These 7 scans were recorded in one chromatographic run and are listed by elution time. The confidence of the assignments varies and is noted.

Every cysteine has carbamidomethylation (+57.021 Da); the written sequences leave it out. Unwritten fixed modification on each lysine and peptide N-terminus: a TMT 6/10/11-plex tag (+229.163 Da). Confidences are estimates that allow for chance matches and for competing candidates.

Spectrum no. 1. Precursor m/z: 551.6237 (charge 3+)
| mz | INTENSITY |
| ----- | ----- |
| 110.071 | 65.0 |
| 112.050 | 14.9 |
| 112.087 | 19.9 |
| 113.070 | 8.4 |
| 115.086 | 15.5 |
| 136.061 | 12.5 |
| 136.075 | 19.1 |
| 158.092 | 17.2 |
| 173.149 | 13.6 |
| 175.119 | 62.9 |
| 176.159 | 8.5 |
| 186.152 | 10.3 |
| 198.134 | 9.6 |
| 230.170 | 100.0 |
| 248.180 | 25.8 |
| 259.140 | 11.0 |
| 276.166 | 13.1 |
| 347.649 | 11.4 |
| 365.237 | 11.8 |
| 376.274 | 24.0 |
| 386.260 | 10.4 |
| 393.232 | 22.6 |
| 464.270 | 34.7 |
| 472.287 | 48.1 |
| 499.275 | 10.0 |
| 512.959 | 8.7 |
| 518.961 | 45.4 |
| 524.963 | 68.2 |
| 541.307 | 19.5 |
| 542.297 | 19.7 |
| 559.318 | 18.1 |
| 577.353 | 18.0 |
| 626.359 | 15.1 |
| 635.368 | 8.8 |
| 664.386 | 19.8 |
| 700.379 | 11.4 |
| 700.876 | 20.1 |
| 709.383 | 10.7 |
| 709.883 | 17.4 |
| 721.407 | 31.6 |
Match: YALSGHRS(ph)PVTR (90%)
Residues whose order the peaks leave open: H6-S8, P9-V10
Marked peaks: 110.071 (H immonium), 112.087 (R-NH3 immonium), 136.075 (Y immonium), 158.092 (y1-NH3), 175.119 (y1), 230.170 (tag ion), 259.140 (y2-NH3), 276.166 (y2), 365.237 (a1), 393.232 (b1), 464.270 (b2), 472.287 (y4), 499.275 (b7-NH3 2+), 518.961 (parent-H3PO4 3+), 541.307 (y5-H3PO4), 542.297 (b8-H3PO4 2+), 577.353 (b3), 664.386 (b4), 721.407 (b5)

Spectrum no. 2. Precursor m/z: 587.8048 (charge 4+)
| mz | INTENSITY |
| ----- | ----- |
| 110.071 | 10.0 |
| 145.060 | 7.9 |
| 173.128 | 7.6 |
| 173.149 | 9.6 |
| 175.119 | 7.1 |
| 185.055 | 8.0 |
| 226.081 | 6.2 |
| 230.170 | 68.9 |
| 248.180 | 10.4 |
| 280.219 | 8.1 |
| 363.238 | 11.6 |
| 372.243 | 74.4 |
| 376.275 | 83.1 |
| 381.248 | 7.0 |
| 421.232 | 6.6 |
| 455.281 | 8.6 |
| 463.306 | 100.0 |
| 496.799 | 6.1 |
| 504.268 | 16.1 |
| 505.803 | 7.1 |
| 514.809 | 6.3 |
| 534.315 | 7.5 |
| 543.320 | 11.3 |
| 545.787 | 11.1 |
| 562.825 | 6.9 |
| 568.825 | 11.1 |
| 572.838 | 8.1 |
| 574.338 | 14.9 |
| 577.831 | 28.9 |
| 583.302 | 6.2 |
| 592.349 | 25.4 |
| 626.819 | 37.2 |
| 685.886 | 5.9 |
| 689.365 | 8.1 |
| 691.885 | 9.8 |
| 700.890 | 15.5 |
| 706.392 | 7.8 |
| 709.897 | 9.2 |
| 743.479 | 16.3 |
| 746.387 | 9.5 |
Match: KSS(ph)PSTGSLDSGNESK (80%) or KS(ph)SPSTGSLDSGNESK (15%)
Marked peaks, taking the likeliest candidate: 145.060 (internal GS), 230.170 (tag ion), 372.243 (b3-H3PO4 2+), 376.275 (y1), 421.232 (b3 2+), 463.306 (y2), 504.268 (b5-H2O 2+), 514.809 (b6-H3PO4 2+), 543.320 (b7-H3PO4 2+), 574.338 (y3-H2O), 583.302 (y9 2+), 592.349 (y3), 626.819 (b8-H2O 2+), 689.365 (y4-NH3), 700.890 (b10-H3PO4 2+), 706.392 (y4), 743.479 (b3-H3PO4), 746.387 (y5-NH3)

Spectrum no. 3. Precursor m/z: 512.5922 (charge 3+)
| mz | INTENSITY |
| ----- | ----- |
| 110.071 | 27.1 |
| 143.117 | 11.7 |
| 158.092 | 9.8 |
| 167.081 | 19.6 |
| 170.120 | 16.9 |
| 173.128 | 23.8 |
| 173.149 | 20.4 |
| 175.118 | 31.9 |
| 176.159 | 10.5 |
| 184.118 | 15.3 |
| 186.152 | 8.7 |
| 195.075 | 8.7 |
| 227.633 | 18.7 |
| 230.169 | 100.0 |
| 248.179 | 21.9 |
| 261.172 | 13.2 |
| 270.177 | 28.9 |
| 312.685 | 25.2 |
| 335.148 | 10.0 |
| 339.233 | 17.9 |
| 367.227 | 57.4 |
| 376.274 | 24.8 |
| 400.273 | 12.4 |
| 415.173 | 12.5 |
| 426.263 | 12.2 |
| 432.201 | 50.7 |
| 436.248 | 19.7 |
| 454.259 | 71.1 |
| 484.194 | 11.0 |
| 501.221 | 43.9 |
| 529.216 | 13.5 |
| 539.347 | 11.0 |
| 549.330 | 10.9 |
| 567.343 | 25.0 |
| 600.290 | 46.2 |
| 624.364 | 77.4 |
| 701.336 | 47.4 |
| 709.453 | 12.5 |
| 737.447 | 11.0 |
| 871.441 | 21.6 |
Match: HSLGLTVS(ph)PCR (99%)
Residues whose order the peaks leave open: T6-S8
Marked peaks: 110.071 (H immonium), 158.092 (y1-NH3), 175.118 (y1), 184.118 (b1 2+), 227.633 (b2 2+), 230.169 (tag ion), 312.685 (b4 2+), 335.148 (y2), 339.233 (a1), 367.227 (b1), 415.173 (y3-NH3), 426.263 (a2), 432.201 (y3), 436.248 (b2-H2O), 454.259 (b2), 501.221 (y4-H3PO4), 539.347 (a3), 549.330 (b3-H2O), 567.343 (b3), 600.290 (y5-H3PO4), 624.364 (b4), 701.336 (y6-H3PO4), 709.453 (a5), 737.447 (b5), 871.441 (y8-H3PO4)

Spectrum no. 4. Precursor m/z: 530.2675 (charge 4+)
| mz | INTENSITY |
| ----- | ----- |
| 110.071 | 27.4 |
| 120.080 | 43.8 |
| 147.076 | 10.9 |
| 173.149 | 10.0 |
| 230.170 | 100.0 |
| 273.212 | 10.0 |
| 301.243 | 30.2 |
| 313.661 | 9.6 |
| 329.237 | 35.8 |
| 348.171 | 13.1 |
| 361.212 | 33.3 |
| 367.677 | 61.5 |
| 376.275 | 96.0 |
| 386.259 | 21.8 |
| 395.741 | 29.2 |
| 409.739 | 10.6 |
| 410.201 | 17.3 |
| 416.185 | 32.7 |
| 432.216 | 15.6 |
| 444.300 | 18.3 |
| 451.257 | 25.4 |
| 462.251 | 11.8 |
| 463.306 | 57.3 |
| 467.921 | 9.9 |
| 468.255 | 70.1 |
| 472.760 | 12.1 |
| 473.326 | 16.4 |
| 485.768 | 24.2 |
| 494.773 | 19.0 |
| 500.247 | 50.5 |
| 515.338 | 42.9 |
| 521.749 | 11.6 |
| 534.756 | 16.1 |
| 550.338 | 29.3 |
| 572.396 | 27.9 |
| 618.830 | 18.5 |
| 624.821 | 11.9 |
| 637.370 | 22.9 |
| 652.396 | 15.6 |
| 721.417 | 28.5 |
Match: TIAHS(ph)PTSFTESSSK (99%)
Residues whose order the peaks leave open: T1-I2, P6-E11
Marked peaks: 110.071 (H immonium), 120.080 (F immonium), 230.170 (tag ion), 361.212 (b5-H3PO4 2+), 376.275 (y1), 409.739 (b6-H3PO4 2+), 410.201 (b5 2+), 444.300 (b2), 463.306 (y2), 500.247 (b7-H2O 2+), 515.338 (b3), 550.338 (y3), 637.370 (y4), 652.396 (b4), 721.417 (b5-H3PO4)

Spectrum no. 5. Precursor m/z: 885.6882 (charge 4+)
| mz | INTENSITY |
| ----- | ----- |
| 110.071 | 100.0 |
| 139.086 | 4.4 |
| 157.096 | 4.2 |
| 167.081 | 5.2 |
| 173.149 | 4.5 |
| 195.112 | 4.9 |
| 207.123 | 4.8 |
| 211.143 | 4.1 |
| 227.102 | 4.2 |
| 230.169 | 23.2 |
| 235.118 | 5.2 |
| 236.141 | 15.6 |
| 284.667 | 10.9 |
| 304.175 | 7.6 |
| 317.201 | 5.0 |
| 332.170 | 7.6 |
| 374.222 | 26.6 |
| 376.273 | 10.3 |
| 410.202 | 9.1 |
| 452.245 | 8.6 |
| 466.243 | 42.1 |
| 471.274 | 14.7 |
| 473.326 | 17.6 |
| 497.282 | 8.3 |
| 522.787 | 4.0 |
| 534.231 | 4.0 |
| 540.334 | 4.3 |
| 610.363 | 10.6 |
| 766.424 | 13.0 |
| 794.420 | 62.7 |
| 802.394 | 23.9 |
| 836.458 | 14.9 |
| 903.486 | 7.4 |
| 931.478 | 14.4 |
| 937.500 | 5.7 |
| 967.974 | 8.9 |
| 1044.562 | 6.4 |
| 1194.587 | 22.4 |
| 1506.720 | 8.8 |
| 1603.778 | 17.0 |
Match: SGPPPEHLPSS(ph)PLPPHPPSQPCTPELPAGPR (65%) or SGPPPEHLPS(ph)SPLPPHPPSQPCTPELPAGPR (20%)
Marked peaks, taking the likeliest candidate: 110.071 (H immonium), 195.112 (internal PP), 207.123 (internal PH-CO), 211.143 (internal LP), 227.102 (internal PE), 230.169 (tag ion), 235.118 (internal PH), 317.201 (b1), 332.170 (internal PPH), 374.222 (b2), 410.202 (internal PPSQ), 466.243 (b7 2+), 471.274 (b3), 497.282 (y5), 522.787 (b8 2+), 610.363 (y6), 766.424 (a6), 794.420 (b6), 802.394 (y15 2+), 836.458 (y8), 903.486 (a7), 931.478 (b7), 937.500 (y9), 967.974 (y18 2+), 1044.562 (b8), 1194.587 (y11), 1506.720 (y14), 1603.778 (y15)

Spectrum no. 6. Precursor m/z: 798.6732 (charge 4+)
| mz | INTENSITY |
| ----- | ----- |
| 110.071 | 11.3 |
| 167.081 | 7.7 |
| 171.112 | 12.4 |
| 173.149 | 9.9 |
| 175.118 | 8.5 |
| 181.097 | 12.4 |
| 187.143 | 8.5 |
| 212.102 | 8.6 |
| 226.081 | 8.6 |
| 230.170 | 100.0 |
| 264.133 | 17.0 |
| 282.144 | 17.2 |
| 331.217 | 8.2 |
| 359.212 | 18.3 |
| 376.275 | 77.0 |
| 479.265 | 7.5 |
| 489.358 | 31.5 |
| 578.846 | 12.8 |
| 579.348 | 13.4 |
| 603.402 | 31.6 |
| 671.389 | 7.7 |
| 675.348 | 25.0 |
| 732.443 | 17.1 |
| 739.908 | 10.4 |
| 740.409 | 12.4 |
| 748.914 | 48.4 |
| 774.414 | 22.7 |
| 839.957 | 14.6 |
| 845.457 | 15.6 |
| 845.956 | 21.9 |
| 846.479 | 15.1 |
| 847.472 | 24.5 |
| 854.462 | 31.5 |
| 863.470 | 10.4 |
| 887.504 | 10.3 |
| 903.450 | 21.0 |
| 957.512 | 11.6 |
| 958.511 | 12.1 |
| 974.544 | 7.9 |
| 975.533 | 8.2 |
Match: ETSQVILRPSSS(ph)PNPTTIQNENLK (70%) or ETSQVILRPSS(ph)SPNPTTIQNENLK (15%) or ETSQVILRPS(ph)SSPNPTTIQNENLK (10%)
Marked peaks, taking the likeliest candidate: 212.102 (internal PN), 230.170 (tag ion), 331.217 (a1), 359.212 (b1), 376.275 (y1), 479.265 (y6-NH3 2+), 489.358 (y2), 578.846 (b8 2+), 579.348 (b8 2+ 13C), 603.402 (y3), 675.348 (b4), 732.443 (y4), 748.914 (b12-H3PO4 2+), 774.414 (b5), 846.479 (y5), 854.462 (b14-H3PO4 2+), 887.504 (b6), 903.450 (b14 2+), 957.512 (y6-NH3), 958.511 (y6-NH3 13C), 974.544 (y6)

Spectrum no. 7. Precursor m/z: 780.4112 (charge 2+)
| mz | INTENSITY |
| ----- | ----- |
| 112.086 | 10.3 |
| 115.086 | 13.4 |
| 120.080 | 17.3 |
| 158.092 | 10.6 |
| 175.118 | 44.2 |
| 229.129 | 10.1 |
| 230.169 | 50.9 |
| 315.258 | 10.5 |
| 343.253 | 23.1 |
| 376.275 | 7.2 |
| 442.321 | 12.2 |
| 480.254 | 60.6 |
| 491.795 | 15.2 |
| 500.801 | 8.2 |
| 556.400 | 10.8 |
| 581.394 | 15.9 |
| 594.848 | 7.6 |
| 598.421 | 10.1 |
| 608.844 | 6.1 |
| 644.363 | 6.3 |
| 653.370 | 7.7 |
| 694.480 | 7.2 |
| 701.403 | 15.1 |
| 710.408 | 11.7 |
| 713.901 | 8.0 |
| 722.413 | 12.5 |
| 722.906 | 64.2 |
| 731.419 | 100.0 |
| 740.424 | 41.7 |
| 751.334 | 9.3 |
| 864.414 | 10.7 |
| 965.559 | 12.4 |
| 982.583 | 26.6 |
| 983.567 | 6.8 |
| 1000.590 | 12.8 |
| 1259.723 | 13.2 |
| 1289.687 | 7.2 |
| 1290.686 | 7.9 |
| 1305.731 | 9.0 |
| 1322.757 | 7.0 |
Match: LVRLSS(ph)DSFAR (60%) or LVRLS(ph)SDSFAR (35%) or LVRLSSDS(ph)FAR (5%)
Marked peaks, taking the likeliest candidate: 112.086 (R-NH3 immonium), 120.080 (F immonium), 158.092 (y1-NH3), 175.118 (y1), 229.129 (y2-NH3), 230.169 (tag ion), 315.258 (a1), 343.253 (b1), 442.321 (b2), 480.254 (y4), 491.795 (b7-H3PO4 2+), 581.394 (b3-NH3), 598.421 (b3), 608.844 (b9-H3PO4 2+), 644.363 (b10-H3PO4 2+), 694.480 (b4-NH3), 731.419 (parent-H3PO4 2+), 751.334 (y7-H3PO4), 864.414 (y8-H3PO4), 982.583 (b7-H3PO4)

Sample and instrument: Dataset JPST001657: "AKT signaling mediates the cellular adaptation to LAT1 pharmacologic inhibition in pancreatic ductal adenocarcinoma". The sample analysed here came from Homo sapiens. Enzymatic digestion was performed using trypsin. Spectra from Q Exactive.